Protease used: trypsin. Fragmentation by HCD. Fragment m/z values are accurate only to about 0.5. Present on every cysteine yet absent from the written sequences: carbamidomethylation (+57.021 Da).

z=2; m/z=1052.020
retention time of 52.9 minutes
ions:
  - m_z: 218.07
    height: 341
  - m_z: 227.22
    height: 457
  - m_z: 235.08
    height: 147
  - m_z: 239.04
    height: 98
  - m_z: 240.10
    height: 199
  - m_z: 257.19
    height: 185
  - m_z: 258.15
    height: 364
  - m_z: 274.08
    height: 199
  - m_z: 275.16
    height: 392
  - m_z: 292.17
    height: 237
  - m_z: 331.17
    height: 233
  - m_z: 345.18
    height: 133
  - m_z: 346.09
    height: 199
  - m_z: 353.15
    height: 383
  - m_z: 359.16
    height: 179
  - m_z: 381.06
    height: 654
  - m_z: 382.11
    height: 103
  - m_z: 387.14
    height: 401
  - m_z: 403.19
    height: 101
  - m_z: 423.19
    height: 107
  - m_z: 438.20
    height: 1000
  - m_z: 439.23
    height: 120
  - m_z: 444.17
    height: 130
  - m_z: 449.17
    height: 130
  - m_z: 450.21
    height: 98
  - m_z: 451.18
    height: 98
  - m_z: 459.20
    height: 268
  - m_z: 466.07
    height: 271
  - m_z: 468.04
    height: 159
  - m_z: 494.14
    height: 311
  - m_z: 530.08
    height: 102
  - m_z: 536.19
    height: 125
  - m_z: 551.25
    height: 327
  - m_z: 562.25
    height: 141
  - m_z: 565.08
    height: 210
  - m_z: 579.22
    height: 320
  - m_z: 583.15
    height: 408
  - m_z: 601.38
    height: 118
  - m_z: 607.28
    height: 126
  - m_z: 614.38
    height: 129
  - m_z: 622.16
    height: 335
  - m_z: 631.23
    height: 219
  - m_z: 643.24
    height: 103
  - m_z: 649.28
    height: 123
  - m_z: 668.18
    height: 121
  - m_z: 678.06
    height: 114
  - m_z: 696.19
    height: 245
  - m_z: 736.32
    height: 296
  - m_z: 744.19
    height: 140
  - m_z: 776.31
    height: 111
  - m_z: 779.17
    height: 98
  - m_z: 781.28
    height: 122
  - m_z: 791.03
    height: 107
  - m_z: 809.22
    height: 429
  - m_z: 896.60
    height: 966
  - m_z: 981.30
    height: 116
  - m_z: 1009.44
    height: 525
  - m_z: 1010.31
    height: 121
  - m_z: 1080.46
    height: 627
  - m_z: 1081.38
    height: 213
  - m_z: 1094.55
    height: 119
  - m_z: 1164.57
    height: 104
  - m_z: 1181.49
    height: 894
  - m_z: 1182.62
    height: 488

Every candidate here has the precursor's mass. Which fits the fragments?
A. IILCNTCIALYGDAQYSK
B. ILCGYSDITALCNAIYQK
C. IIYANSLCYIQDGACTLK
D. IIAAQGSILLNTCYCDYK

Candidate B. b and y ions matched: 2 for A, 15 for B, 2 for C and 3 for D.

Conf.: 99%
Fragment matches: y3 at 438.20 | y10 at 1181.49 | y9 at 1080.46 | y8 at 1009.44 | y10+i at 1182.62 | b2 at 227.22 | b7 at 809.22 | b3 at 387.14 | y2 at 275.16 | y5 at 622.16 | y4 at 551.25 | a5 at 579.22 | y6 at 736.32 | y9+i at 1081.38 | y2-18 at 257.19 | a3 at 359.16 | b4 at 444.17 | b5 at 607.28 | a7 at 781.28 | y8+i at 1010.31 | y3+i at 439.23 | b10 at 1094.55